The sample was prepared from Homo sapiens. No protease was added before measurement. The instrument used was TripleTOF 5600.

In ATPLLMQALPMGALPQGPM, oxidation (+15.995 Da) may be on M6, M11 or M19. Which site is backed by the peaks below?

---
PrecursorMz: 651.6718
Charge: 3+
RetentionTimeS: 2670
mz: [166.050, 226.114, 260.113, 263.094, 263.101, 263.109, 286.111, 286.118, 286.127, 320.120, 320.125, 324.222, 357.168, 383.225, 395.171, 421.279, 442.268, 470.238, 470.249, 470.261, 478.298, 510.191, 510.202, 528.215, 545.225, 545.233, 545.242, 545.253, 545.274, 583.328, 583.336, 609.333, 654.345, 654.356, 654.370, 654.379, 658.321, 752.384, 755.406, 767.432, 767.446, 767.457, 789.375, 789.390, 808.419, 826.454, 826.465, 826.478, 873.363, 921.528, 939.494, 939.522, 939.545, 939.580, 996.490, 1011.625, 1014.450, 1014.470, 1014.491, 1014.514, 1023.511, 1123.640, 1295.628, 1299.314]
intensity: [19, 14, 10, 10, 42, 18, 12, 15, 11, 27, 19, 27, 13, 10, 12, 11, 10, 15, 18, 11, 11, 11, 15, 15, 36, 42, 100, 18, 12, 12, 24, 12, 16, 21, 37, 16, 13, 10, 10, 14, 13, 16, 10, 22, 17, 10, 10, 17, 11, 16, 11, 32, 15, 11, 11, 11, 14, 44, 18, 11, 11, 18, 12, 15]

Compatible with y1 at 166.050, y3 at 320.125 and y5 at 545.242: M19. Not compatible: M11. The ion evidence from y5 at 545.242, b9 at 939.522 and y10 at 1014.470 matches a modified M19 and not a modification on M6. M19 is the site: ATPLLMQALPMGALPQGPM[Oxidation].

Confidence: near certain
Matched peaks:
- y5, 545.242
- y10, 1014.470
- b9, 939.522
- internal-PLL, 324.222
- internal-PLLMQA, 654.356
- y3, 320.125
- y1, 166.050
- y2, 263.109
- b8-18, 808.419
- b9-18, 921.528
- internal-PMG, 286.118
- internal-PMGAL, 470.238
- y5-17, 528.215
- y6, 658.321
- b6-18, 609.333
- internal-PLLMQ, 583.328
- b5-18, 478.298
- b4, 383.225
- b7, 755.406
- b8, 826.454